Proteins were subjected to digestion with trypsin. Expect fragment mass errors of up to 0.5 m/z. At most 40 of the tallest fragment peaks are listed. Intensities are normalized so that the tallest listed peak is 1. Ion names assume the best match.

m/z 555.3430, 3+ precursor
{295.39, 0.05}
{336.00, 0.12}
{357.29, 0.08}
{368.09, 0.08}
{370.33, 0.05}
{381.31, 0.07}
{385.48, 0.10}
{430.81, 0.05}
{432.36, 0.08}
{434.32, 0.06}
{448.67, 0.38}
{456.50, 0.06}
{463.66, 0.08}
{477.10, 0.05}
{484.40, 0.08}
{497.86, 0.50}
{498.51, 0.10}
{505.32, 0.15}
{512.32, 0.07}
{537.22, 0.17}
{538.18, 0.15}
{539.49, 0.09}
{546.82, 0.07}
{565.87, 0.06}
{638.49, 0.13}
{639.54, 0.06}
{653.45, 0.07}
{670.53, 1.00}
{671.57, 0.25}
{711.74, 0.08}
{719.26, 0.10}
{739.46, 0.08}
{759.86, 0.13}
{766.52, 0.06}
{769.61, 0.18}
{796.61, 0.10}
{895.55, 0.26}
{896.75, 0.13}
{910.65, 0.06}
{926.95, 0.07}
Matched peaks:
y5	670.53
y5²⁺	336.00
y6	769.61
y6²⁺	385.48
y8²⁺	463.66
b6	739.46
b6²⁺	370.33
b7	796.61
b8	895.55
b8²⁺	448.67
b9²⁺	497.86
y5-NH3	653.45
y10-H2O²⁺	539.49
y5 M+1	671.57
Best candidate: LRLWAVGVVPELRR
P(correct): 90%
Lower-ranked matches: none in contention
Modifications: none
Theoretical neutral mass: 1663.0046 Da
Error: +1.6 ppm
Cleavages seen: 4 of 13
Measured neutral mass: 1663.007 Da
Residues whose order the peaks leave open: L1-V6, P10-R14